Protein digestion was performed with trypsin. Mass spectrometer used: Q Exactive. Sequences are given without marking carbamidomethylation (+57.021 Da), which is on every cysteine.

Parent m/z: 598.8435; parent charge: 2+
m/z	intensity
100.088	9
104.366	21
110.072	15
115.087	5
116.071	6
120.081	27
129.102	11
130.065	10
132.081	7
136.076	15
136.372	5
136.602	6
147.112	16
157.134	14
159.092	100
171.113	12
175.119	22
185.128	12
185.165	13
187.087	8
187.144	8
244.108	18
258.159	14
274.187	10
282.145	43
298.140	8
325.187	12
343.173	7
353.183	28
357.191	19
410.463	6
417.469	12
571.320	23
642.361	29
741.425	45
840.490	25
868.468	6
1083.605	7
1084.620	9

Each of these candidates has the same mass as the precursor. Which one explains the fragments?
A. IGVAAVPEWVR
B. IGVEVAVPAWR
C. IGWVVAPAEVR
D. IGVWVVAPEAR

Result: C, IGWVVAPAEVR. b and y ions matched: 4 for A, 3 for B, 9 for C and 5 for D.

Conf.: firm, 99%
What each peak is:
  159.092 immonium W
  171.113 b(2)
  175.119 y(1)
  244.108 internal GW
  274.187 y(2)
  298.140 internal PAE
  357.191 b(3)
  571.320 y(5)
  642.361 y(6)
  741.425 y(7)
  840.490 y(8)
  1083.605 y(10)